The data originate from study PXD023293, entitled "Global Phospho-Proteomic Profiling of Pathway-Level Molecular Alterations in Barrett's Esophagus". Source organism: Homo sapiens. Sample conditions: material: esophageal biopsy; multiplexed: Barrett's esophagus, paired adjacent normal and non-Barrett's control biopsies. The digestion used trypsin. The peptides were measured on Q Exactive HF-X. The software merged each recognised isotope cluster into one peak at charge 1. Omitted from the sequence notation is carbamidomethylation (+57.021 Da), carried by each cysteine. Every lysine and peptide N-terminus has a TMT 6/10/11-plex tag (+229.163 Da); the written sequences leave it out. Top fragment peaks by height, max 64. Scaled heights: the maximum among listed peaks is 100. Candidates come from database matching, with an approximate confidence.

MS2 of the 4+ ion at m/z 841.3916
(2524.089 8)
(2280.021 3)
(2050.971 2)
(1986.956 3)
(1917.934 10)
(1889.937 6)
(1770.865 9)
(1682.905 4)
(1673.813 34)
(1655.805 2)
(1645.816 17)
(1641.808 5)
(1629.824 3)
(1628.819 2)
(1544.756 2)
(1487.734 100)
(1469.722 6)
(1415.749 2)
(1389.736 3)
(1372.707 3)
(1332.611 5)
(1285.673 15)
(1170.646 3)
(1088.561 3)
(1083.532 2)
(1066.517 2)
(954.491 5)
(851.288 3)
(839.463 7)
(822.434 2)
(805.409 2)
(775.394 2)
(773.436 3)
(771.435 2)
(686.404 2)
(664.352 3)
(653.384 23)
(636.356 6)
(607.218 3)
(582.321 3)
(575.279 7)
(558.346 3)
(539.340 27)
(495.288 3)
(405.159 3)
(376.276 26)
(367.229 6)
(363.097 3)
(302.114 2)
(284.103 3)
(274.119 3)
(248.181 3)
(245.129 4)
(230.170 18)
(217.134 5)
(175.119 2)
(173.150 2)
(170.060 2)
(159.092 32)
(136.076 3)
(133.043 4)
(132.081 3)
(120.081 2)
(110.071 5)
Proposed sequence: HQSACKDSDWPFCSDEDWNYK [99%]
Elemental formula: C139[13C]12H215N34[15N]3O46S2; Mass error: -0.1 ppm; Share of listed intensity explained: 84%; Cleavages seen: 16 of 20; Species: Homo sapiens; Precursor neutral mass: 3361.537 Da; Stretches of unproven order: A4-K6, C13-D15
Fragment matches:
(2524.089 8) b17
(2280.021 3) b15
(2050.971 2) n/a
(1986.956 3) n/a
(1917.934 10) b12
(1889.937 6) a12
(1770.865 9) b11
(1682.905 4) n/a
(1673.813 34) b10
(1655.805 2) b10-H2O
(1645.816 17) a10
(1641.808 5) n/a
(1629.824 3) n/a
(1628.819 2) n/a
(1544.756 2) n/a
(1487.734 100) b9
(1469.722 6) b9-H2O
(1415.749 2) n/a
(1389.736 3) n/a
(1372.707 3) b8
(1332.611 5) n/a
(1285.673 15) b7
(1170.646 3) b6
(1088.561 3) n/a
(1083.532 2) y6
(1066.517 2) n/a
(954.491 5) y5
(851.288 3) n/a
(839.463 7) y4
(822.434 2) y4-NH3
(805.409 2) n/a
(775.394 2) n/a
(773.436 3) n/a
(771.435 2) n/a
(686.404 2) n/a
(664.352 3) n/a
(653.384 23) y3
(636.356 6) y3-NH3
(607.218 3) int(PFCSD)
(582.321 3) b3
(575.279 7) n/a
(558.346 3) n/a
(539.340 27) y2
(495.288 3) b2
(405.159 3) int(PFC)
(376.276 26) y1
(367.229 6) b1
(363.097 3) int(CSD)
(302.114 2) int(DW)
(284.103 3) n/a
(274.119 3) int(DW-CO)
(248.181 3) n/a
(245.129 4) int(PF)
(230.170 18) whole tag
(217.134 5) int(PF-CO)
(175.119 2) n/a
(173.150 2) n/a
(170.060 2) n/a
(159.092 32) W immonium
(136.076 3) Y immonium
(133.043 4) C(cam) immonium
(132.081 3) n/a
(120.081 2) F immonium
(110.071 5) H immonium